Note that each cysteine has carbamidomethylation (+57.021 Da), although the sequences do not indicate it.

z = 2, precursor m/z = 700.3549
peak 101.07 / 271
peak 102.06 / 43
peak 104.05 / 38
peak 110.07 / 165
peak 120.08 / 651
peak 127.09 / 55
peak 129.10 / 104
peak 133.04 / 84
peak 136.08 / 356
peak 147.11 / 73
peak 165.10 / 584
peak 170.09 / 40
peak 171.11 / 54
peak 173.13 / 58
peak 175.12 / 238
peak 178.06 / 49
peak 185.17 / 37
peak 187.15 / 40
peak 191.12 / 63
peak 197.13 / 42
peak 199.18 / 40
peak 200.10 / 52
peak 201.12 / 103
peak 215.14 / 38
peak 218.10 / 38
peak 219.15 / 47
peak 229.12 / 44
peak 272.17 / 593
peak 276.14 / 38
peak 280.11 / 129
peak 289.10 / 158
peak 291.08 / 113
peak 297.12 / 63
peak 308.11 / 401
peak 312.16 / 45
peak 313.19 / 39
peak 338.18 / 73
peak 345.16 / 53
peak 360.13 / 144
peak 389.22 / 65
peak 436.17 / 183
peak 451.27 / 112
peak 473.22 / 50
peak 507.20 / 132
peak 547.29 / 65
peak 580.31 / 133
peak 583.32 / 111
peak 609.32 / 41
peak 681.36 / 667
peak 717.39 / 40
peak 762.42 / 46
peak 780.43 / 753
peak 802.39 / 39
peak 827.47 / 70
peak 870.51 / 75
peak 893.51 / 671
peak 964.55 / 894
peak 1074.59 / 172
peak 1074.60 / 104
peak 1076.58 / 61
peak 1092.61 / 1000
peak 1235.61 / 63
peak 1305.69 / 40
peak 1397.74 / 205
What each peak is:
ion	m/z
immonium Q	101.07
immonium E	102.06
immonium F	120.08
immonium C(cam)	133.04
immonium Y	136.08
int(VT-CO)	173.13
y1	175.12
int(QA)	200.10
int(VT)	201.12
a2	280.11
int(CQ)	289.10
b2	308.11
int(QAL)	313.19
y2	338.18
int(CQA)	360.13
b3	436.17
y3	451.27
int(CQAL)	473.22
b4	507.20
y4	580.31
y5	681.36
y6	780.43
b7-H2O	802.39
y7	893.51
y8	964.55
y9-H2O	1074.60
y9	1092.61
y10-NH3	1235.61
Best match: FCQALVTELYR
Conf.: 0.99
Close rivals: nothing close
Elemental formula: C63H98N16O18S | Error: -0.9 ppm | Matched intensity: 69% | Bond coverage: 9 of 10 | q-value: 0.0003 | Residues whose order the peaks leave open: F1-C2

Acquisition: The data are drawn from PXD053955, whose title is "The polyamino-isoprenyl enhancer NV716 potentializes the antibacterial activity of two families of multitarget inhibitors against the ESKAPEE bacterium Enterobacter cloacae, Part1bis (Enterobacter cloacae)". The sample was taken from Enterobacter cloacae. The digesting enzyme was trypsin. These spectra were measured on Q Exactive Plus. Fragment peaks have been charge-reduced to 1+ wherever their charge could be determined.